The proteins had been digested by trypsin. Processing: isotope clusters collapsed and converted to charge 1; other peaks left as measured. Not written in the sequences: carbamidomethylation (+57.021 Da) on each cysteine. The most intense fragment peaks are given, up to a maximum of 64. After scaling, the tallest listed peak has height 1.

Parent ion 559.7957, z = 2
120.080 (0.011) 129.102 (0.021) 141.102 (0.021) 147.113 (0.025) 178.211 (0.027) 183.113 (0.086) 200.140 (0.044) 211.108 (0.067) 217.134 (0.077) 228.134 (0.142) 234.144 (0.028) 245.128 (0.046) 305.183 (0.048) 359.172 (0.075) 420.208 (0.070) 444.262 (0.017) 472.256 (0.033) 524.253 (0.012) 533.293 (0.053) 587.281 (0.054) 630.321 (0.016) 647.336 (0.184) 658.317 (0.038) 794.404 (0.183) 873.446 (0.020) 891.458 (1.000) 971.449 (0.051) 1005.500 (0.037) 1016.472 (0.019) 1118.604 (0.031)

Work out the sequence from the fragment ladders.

Since the precursor at m/z 559.7957 has charge 2+, its neutral mass is 1117.577 Da.

Starting from water plus a proton (19.018), the y series reads from the C-terminus:
y1 147.113: +128.095 = K
y2 234.144: +87.031 = S
y3 305.183: +71.039 = A
y4 420.208: +115.025 = D
y5 533.293: +113.085 = L/I
y6 647.336: +114.043 = N
y7 794.404: +147.068 = F
y8 891.458: +97.054 = P
y9 1005.500: +114.042 = N
From the final y ion to the full peptide (MH+): 113.08 = L/I

We read the b series from the N-terminus, starting from a proton (1.007):
b2 228.134: +227.127 = perhaps A + R, or L/I + N, or Q + V (order unknown)
b4 472.256: +244.122 = perhaps F + P, or L/I + M (order unknown)

Peptide matched to the spectrum: INPFNIDASK, computed mass 1117.577 Da. These steps cannot tell L from I.

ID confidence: confident, 99%
Annotated peaks:
F immonium: 120.080
y1-H2O: 129.102
y1: 147.113
a2: 200.140
b2-NH3: 211.108
internal-PF-CO: 217.134
b2: 228.134
y2: 234.144
internal-PF: 245.128
y3: 305.183
internal-NPF: 359.172
y4: 420.208
a4: 444.262
b4: 472.256
y5: 533.293
internal-PFNID: 587.281
y6: 647.336
internal-PFNIDA: 658.317
y7: 794.404
y8-H2O: 873.446
y8: 891.458
y9: 1005.500